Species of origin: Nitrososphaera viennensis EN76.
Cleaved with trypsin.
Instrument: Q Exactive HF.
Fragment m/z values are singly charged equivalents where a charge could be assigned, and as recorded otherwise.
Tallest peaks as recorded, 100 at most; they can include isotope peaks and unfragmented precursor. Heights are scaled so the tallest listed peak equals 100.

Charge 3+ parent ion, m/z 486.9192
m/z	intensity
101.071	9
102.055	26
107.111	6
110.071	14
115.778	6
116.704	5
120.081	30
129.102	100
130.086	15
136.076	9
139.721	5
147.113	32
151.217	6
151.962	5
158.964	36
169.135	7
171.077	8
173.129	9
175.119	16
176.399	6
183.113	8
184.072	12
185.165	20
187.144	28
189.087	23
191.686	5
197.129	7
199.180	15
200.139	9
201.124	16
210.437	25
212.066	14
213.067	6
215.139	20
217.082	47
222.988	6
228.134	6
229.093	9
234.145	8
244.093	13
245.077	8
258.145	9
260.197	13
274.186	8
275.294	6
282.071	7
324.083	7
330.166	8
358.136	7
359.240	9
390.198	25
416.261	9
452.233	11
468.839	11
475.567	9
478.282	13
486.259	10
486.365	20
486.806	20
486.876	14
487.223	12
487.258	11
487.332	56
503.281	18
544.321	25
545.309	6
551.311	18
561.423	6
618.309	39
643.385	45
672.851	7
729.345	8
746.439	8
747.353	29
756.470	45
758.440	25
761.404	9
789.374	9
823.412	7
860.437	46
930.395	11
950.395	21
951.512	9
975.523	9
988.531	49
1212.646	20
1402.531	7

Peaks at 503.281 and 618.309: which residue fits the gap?
gap=115.028; residue=aspartate (D); residue mass=115.027

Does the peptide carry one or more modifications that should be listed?
None.

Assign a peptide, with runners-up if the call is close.
NNEIKIEDINEK
Confidence: very high, 99%

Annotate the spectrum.
102.055 = imm E | 129.102 = y1-H2O | 130.086 = y1-NH3 | 147.113 = y1 | 212.066 = b2-NH3 | 229.093 = b2 | 258.145 = y2-H2O | 358.136 = b3 | 390.198 = y3 | 486.259 = int KIED | 503.281 = y4 | 551.311 = y9++ | 618.309 = y5 | 672.851 = y11++ | 729.345 = y6-H2O | 747.353 = y6 | 860.437 = y7 | 988.531 = y8 | 1212.646 = y10-H2O

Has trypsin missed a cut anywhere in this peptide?
Cleavage was missed after K5, for a total of 1.

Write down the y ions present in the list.
y1, y3, y4, y5, y6, y7, y8, y9 and y11.

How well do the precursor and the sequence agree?
We calculate m/z 486.9193, so the error is -0.3 ppm.

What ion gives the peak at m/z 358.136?
m/z: 358.136 | Ion: b3 | Description: the first 3 residues (NNE), charge 1+